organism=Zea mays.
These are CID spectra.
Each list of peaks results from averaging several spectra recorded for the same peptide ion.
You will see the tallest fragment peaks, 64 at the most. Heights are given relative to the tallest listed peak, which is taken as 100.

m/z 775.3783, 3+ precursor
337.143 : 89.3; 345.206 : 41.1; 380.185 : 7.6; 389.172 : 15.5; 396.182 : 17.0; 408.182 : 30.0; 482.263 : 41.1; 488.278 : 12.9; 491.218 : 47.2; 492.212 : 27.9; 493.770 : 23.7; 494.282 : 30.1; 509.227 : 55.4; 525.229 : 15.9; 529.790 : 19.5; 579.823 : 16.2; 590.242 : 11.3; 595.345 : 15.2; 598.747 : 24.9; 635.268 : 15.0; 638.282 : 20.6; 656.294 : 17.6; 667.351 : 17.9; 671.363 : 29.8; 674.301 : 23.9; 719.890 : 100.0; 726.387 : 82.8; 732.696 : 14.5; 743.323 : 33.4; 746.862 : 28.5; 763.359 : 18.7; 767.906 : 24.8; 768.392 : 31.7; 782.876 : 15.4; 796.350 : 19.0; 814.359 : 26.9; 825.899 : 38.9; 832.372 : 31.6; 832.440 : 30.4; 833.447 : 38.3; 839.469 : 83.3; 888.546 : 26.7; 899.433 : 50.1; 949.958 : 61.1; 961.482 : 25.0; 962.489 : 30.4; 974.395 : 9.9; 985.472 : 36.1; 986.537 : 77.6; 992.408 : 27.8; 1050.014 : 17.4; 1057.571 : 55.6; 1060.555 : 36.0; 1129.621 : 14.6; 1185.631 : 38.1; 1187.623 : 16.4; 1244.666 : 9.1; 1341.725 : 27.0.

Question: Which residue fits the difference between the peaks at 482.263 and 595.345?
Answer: The separation is 113.082, consistent with leucine or isoleucine (L/I) at residue mass 113.084.

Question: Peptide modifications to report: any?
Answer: The answer is yes: carbamidomethylation on C9.

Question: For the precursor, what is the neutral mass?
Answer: In daltons, 2323.113, from (m/z − 1.00728) × 3.

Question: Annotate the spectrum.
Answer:
345.206,y3+ +PTK
482.263,y4+ +H
595.345,y5+ +L
726.387,y6+ +M
839.469,y7+ +I
986.537,y8+ +F
493.770,y8++
1057.571,y9+ +A
1185.631,y11+ +GA
746.862,y13++ +C(+57.02)F
825.899,y15++ +SA
899.433,y16++ +F
949.958,y17++ +T
985.472,y18++ +A
674.301,b6+
832.372,b8+ +SA
992.408,b9+ +C(+57.02)
337.143,b3-H2O+
408.182,b4-H2O+
509.227,b5-H2O+
656.294,b6-H2O+
743.323,b7-H2O+
814.359,b8-H2O+
974.395,b9-H2O+

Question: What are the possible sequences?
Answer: EPQATFSAC(+57.02)FGAAFIMLHPTK
Estimated confidence: 0.99

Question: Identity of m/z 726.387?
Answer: Identity of m/z 726.387: y6+ - the last 6 residues (MLHPTK), charge 1+.